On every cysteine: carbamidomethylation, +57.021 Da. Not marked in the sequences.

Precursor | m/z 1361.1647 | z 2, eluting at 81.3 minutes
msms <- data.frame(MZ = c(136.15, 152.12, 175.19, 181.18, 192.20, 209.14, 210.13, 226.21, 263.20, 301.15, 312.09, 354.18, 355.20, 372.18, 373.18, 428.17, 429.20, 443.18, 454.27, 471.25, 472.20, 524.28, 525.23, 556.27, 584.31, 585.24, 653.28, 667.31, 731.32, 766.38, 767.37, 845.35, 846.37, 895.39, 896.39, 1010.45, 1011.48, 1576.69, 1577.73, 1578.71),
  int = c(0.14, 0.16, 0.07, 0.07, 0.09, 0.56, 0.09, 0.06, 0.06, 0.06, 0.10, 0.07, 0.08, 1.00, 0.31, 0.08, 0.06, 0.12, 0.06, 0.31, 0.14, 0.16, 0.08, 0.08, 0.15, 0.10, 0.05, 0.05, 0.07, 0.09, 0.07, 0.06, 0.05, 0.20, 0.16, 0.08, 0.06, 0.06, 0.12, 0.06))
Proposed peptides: {"AHYVLM(+15.99)NVEAPQEVIDELETTFR selected as M+1": "75%", "AHYVLM(+15.99)NVEAPQ(+0.98)EVIDELETTFR": "5%", "AHYVLM(+15.99)N(+0.98)VEAPQEVIDELETTFR": "5%"}
From protein: Small ribosomal subunit protein bS6 (rpsF, P0A4D1)
Protein positions: 57-79
Measured neutral mass: 2720.315 Da (M+1 peak)
Peak annotations, assuming the first:
m/z 136.15: imm(Y)
m/z 175.19: y1
m/z 181.18: a2
m/z 209.14: b2
m/z 354.18: b3-H2O
m/z 372.18: b3
m/z 373.18: b3 isotope
m/z 443.18: a4
m/z 454.27: b4-NH3
m/z 471.25: b4
m/z 524.28: y4
m/z 556.27: a5
m/z 584.31: b5
m/z 653.28: y5
m/z 667.31: y11-H2O 2+
m/z 731.32: b6
m/z 766.38: y6
m/z 845.35: b7
m/z 895.39: y7
m/z 1010.45: y8
m/z 1011.48: y8 isotope
m/z 1576.69: y13

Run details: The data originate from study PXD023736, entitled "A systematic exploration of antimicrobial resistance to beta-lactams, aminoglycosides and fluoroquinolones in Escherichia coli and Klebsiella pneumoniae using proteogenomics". The sample was sourced from Escherichia coli. Sample conditions: material: cell pellet; medium: Mueller-Hinton II broth; time: overnight culture. Protein cleavage by trypsin. The spectra come from Orbitrap Fusion Lumos, and fragmentation was by HCD. MS2 resolution: low (0.5 m/z tolerance).